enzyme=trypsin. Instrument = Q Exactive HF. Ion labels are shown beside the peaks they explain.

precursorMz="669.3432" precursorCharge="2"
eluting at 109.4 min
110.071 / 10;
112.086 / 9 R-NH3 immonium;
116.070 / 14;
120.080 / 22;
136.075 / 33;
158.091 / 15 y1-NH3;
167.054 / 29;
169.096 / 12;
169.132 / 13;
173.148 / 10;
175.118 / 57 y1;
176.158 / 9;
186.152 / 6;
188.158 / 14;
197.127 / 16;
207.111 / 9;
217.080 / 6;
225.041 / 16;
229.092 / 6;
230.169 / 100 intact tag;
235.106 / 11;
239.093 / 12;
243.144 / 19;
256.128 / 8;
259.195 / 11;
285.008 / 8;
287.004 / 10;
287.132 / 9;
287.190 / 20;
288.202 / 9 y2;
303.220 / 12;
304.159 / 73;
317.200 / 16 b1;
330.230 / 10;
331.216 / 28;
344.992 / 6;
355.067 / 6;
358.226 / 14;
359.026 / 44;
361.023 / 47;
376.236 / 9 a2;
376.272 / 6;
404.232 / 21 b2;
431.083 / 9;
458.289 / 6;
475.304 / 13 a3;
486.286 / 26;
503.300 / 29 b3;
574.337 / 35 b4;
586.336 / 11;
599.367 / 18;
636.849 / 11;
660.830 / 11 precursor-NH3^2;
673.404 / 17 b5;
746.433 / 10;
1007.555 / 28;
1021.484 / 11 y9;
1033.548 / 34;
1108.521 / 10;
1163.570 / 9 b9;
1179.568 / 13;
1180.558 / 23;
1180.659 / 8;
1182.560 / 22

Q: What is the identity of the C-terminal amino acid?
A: Arginine (R).

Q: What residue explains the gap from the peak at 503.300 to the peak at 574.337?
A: Difference 71.037, in line with alanine (A) (residue mass 71.037).

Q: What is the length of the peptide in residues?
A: Residues: 10.

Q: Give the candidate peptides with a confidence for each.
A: [+229.1629]-SSVAVNNC[+45.9877]IR
Chance of being right: 99%

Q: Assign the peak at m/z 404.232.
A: The m/z 404.232 peak is b2, meaning the first 2 residues (SS), charge 1+.

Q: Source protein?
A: Amyloid beta precursor protein binding family B member 1 (Apbb1, Q9QXJ1, Mus musculus), residues 390 to 399 (not unique: other genes encoding it, 3).